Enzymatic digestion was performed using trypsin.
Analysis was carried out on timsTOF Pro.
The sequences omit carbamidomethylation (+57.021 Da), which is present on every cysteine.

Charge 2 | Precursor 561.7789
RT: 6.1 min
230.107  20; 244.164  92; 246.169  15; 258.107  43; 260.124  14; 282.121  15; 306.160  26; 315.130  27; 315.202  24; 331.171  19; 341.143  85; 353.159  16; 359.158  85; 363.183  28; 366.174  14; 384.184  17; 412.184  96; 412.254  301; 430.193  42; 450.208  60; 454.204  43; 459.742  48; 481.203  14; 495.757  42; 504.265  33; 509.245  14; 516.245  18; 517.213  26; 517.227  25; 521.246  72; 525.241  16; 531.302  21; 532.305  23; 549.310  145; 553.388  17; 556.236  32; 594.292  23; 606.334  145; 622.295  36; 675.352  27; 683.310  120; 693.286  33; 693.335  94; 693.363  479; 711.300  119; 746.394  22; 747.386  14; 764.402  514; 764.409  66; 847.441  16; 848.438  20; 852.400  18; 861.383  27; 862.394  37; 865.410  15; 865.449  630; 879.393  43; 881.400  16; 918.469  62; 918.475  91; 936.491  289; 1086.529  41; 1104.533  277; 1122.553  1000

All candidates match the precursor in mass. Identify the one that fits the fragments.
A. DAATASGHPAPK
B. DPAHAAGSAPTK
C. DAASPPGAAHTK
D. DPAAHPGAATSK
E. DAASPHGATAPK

A, i.e. DAATASGHPAPK. How many b and y ions does each candidate match? 16 for A, 1 for B, 4 for C, 1 for D and 7 for E.

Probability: 99%
Annotation: y2 = 244.16; b3 = 258.11; int TAS = 260.12; int SGH = 282.12; y3 = 315.20; b4-18 = 341.14; b4 = 359.16; b5-18 = 412.18; y4 = 412.25; b5 = 430.19; y10-18^2+ = 459.74; y11-17^2+ = 495.76; y11^2+ = 504.27; b6 = 517.23; y5 = 549.31; b7-18 = 556.24; y6 = 606.33; y7-18 = 675.35; a8 = 683.31; b8-18 = 693.29; y7 = 693.36; b8 = 711.30; y8-18 = 746.39; y8 = 764.40; y9-18 = 847.44; b10-18 = 861.38; y9 = 865.45; b10 = 879.39; y10-18 = 918.48; y10 = 936.49; precursor = 1122.55